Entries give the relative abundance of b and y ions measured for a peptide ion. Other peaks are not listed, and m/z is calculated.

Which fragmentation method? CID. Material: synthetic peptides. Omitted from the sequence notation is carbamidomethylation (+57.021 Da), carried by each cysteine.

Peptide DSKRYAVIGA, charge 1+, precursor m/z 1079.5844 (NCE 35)
331.161	1	b3
359.229	1	y4
430.266	1	y5
487.262	2	b4
593.329	1	y6
650.326	1	b5
721.363	2	b6
749.430	5	y7
820.431	4	b7
877.525	5	y8
933.515	4	b8
964.557	100	y9
990.537	7	b9

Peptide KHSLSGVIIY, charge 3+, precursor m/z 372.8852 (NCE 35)
177.100	1	b3^2
182.081	27	y1
266.161	1	b2
277.158	1	b5^2
295.165	2	y2
353.193	1	b3
355.203	3	b7^2
408.249	1	y3
411.745	10	b8^2
466.277	1	b4
468.287	100	b9^2
553.309	1	b5
564.339	1	y5
651.371	1	y6
709.399	1	b7
822.483	2	b8

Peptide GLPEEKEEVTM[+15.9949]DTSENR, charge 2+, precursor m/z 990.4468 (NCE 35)
289.162	3	y2
397.208	1	b4
418.204	1	y3
485.201	2	y8^2
505.237	4	y4
506.253	1	b9^2
526.251	3	b5
599.256	1	y10^2
606.284	21	y5
630.295	1	b11^2
654.346	2	b6
687.808	1	b12^2
721.311	11	y6
727.825	6	y12^2
738.332	1	b13^2
783.388	13	b7
792.346	11	y13^2
846.369	1	b15^2
856.868	1	y14^2
868.346	10	y7
903.391	1	b16^2
905.394	100	y15^2
912.431	11	b8
961.936	2	y16^2
969.394	27	y8
1011.499	16	b9
1068.463	15	y9
1112.547	5	b10
1197.505	19	y10
1259.582	3	b11
1326.548	21	y11
1374.609	12	b12
1454.643	7	y12
1475.657	3	b13
1562.689	1	b14
1583.685	1	y13
1691.732	3	b15
1712.728	1	y14
1805.775	1	b16
1809.781	1	y15

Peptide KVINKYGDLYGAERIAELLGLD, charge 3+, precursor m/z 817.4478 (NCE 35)
247.129	1	y2
304.150	3	y3
341.255	1	b3
373.732	1	b6^2
402.242	1	b7^2
417.234	4	y4
455.298	1	b4
459.756	1	b8^2
500.295	1	y9^2
516.298	1	b9^2
530.318	3	y5
583.393	1	b5
597.830	1	b10^2
600.335	1	y11^2
626.340	1	b11^2
659.361	4	y6
661.859	1	b12^2
710.378	2	y13^2
726.380	4	b13^2
730.398	4	y7
746.456	1	b6
803.477	1	b7
804.431	2	b14^2
824.433	1	y15^2
843.482	1	y8
860.973	7	b15^2
896.491	27	b16^2
918.504	1	b8
934.475	1	y17^2
961.013	33	b17^2
998.523	1	y18^2
999.583	1	y9
1017.555	59	b18^2
1031.588	1	b9
1055.544	1	y19^2
1074.097	80	b19^2
1102.607	100	b20^2
1112.086	2	y20^2
1128.626	1	y10
1159.149	2	b21^2
1161.621	4	y21^2
1194.652	1	b10
1199.663	1	y11
1251.673	1	b11
1256.684	1	y12
1322.710	1	b12
1419.748	1	y13
1451.753	1	b13
1532.832	1	y14
1607.854	1	b14

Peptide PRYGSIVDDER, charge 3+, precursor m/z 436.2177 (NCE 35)
175.119	2	y1
209.116	1	b3^2
210.098	1	y3^2
237.627	1	b4^2
254.161	2	b2
267.611	5	y4^2
281.143	2	b5^2
304.162	28	y2
317.146	40	y5^2
337.685	22	b6^2
373.688	12	y6^2
387.219	44	b7^2
417.204	3	y7^2
417.224	3	b3
419.188	18	y3
444.732	8	b8^2
445.714	5	y8^2
474.246	2	b4
502.246	40	b9^2
527.246	2	y9^2
534.215	100	y4
561.278	22	b5
566.767	2	b10^2
605.297	1	y10^2
633.284	44	y5
674.362	63	b6
746.368	1	y6
773.430	3	b7
833.400	1	y7
888.457	1	b8
890.421	1	y8
1003.484	1	b9

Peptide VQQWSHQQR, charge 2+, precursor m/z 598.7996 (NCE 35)
175.119	6	y1
228.134	27	b2
284.651	5	y4^2
303.178	17	y2
328.167	6	y5^2
356.193	29	b3
421.207	2	y6^2
431.236	44	y3
485.236	29	y7^2
542.272	20	b4
549.265	26	y8^2
568.295	63	y4
629.304	4	b5
655.327	90	y5
766.363	14	b6
841.406	100	y6
894.422	10	b7
969.465	79	y7
1022.480	10	b8

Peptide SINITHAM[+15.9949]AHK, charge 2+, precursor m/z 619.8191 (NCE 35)
201.123	6	b2
284.172	8	y2
287.144	3	y5^2
315.166	32	b3
355.209	7	y3
355.674	7	y6^2
369.201	2	b7^2
406.198	8	y7^2
428.250	13	b4
462.740	9	y8^2
478.237	10	b9^2
502.244	17	y4
519.761	100	y9^2
529.298	12	b5
546.766	29	b10^2
573.281	32	y5
576.303	15	y10^2
666.357	11	b6
710.340	43	y6
737.394	13	b7
811.388	85	y7
884.429	17	b8
924.472	19	y8
955.467	16	b9
1038.515	18	y9
1092.526	20	b10
1151.599	1	y10

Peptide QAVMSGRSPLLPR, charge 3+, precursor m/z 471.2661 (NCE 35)
175.119	4	y1
193.132	1	y3^2
200.103	5	b2
272.172	4	y2
298.200	19	y5^2
299.171	7	b3
341.716	7	y6^2
365.687	3	b7^2
385.256	12	y3
409.203	5	b8^2
419.767	6	y7^2
430.212	1	b4
448.277	85	y8^2
457.729	3	b9^2
491.793	100	y9^2
498.340	6	y4
514.271	1	b10^2
517.244	1	b5
557.313	59	y10^2
595.393	8	y5
606.848	60	y11^2
619.340	2	b12^2
642.366	8	y12^2
682.425	2	y6
730.366	2	b7
817.398	1	b8
914.451	1	b9

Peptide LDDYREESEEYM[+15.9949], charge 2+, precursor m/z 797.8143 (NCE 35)
229.118	1	b2
329.117	46	y2
344.145	5	b3
396.680	1	b6^2
458.159	9	y3
461.201	1	b7^2
507.209	2	b4
569.238	8	b9^2
587.202	7	y4
626.245	2	y9^2
633.760	18	b10^2
663.310	17	b5
674.234	27	y5
683.759	5	y10^2
715.291	37	b11^2
741.272	8	y11^2
792.352	1	b6
803.276	1	y6
921.395	54	b7
932.319	10	y7
1008.427	24	b8
1088.420	7	y8
1137.469	69	b9
1251.483	9	y9
1266.512	100	b10
1366.510	4	y10
1429.575	82	b11
1481.537	1	y11

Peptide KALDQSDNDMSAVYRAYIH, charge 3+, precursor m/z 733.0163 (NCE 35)
216.616	1	y3^2
252.134	1	y4^2
269.161	2	y2
313.223	2	b3
322.174	1	b6^2
330.185	1	y5^2
411.716	2	y6^2
428.250	9	b4
432.224	2	y3
461.251	2	y7^2
494.223	1	b9^2
496.769	2	y8^2
503.261	2	y4
540.285	3	y9^2
556.309	1	b5
559.743	1	b10^2
603.259	1	b11^2
605.805	13	y10^2
638.777	1	b12^2
643.341	1	b6
659.362	3	y5
663.319	1	y11^2
688.312	1	b13^2
720.340	5	y12^2
758.368	5	b7
769.843	1	b14^2
777.854	3	y13^2
821.370	8	y14^2
822.426	16	y6
847.894	5	b15^2
872.411	1	b8
883.412	7	b16^2
885.399	16	y15^2
921.494	8	y7
942.913	8	y16^2
964.944	27	b17^2
987.438	11	b9
992.531	5	y8
999.455	18	y17^2
1021.486	100	b18^2
1034.973	24	y18^2
1079.563	6	y9
1118.478	2	b10
1205.510	1	b11
1210.604	2	y10
1276.547	2	b12
1325.631	1	y11
1375.616	1	b13
1439.674	1	y12
1538.679	1	b14
1554.701	1	y13
1641.733	1	y14
1694.780	1	b15
1765.817	1	b16
1769.791	1	y15
1928.881	1	b17